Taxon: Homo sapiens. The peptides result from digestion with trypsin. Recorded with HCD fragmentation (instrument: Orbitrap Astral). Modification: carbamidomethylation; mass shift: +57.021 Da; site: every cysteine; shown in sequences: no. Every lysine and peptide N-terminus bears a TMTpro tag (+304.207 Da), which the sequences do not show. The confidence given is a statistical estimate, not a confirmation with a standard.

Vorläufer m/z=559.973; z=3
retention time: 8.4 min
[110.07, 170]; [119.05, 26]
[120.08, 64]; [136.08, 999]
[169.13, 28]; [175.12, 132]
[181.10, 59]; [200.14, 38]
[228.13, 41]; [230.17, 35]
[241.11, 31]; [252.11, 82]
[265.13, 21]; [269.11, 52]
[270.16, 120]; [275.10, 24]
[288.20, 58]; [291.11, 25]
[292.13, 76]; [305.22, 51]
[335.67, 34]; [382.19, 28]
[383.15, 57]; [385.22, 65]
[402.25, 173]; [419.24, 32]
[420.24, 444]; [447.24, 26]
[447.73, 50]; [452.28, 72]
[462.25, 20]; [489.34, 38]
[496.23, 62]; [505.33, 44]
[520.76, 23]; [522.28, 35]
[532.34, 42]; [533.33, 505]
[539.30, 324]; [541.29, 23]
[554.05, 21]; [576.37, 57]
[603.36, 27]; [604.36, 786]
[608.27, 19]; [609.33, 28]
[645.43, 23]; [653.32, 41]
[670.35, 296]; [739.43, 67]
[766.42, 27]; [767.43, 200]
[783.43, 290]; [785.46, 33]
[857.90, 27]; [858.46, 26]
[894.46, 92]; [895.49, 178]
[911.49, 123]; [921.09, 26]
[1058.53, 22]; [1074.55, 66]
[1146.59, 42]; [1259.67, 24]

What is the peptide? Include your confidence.
DIAYQLMHNIR
Confidence in the match: 99%
Close rivals: none in contention

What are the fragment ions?
y1: 175.12
y2: 288.20
y3: 402.25
y4: 539.30
y4 2+: 270.16
y5: 670.35
y5 2+: 335.67
y6: 783.43
y7: 911.49
y8: 1074.55
b1: 420.24
b2: 533.33
b3: 604.36
b4: 767.43
b5: 895.49
y3-NH3: 385.22
y4-NH3: 522.28
y5-NH3: 653.32
y7-NH3: 894.46
y7-NH3 2+: 447.73
a2: 505.33
a3: 576.37
a4: 739.43
internal NI-CO: 200.14
internal NI: 228.13
internal MH-CO: 241.11
internal HN: 252.11
internal MH: 269.11
internal YQ: 292.13
internal LMH: 382.19
internal MHN: 383.15
internal LMHN: 496.23
imm H: 110.07
imm Y: 136.08
tag ion: 305.22

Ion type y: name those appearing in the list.
y1, y2, y3, y4, y5, y6, y7 and y8.